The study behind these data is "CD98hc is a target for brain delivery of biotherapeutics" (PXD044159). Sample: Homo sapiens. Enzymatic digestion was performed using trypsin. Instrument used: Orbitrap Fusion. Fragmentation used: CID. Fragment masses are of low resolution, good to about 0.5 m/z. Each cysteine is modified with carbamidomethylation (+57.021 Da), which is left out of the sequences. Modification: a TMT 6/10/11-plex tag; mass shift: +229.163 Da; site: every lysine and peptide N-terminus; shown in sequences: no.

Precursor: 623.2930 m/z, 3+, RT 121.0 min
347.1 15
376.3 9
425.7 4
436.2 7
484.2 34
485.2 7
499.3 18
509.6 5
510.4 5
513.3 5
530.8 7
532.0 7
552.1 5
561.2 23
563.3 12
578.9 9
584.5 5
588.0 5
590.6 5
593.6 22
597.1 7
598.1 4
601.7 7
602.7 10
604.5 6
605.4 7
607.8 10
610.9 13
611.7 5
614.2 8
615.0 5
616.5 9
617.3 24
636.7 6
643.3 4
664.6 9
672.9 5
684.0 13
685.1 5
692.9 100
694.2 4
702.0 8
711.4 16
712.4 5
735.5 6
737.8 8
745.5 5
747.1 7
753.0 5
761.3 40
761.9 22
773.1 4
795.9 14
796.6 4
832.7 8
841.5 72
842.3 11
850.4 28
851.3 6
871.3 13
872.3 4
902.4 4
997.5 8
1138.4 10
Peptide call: LFSSADFCNLHCPA (confidence 0.99)
Modifications: only the fixed ones
Calculated mass: 1866.8596 Da
Mass error: -1.3 ppm
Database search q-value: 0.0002
Source protein: Solute carrier family 52, riboflavin transporter, member 3 (SLC52A3, Q9NQ40)
Species: Homo sapiens
Measured neutral mass: 1866.857 Da
Order not fixed by the main ion series: L1-S4, P13-A14
Interpreted peaks:
692.9: b10²⁺
841.5: b12²⁺
761.3: b11²⁺
484.2: y4
850.4: b6
617.3: precursor-H2O³⁺
499.3: b7²⁺
711.4: y6
347.1: y3
684.0: b10-H2O²⁺
871.3: y7
602.7: y10²⁺
664.6: b4
997.5: b7
597.1: y5
485.2: y4+i
436.2: y7²⁺
851.3: b6+i
735.5: b5
712.4: y6+i
872.3: y7+i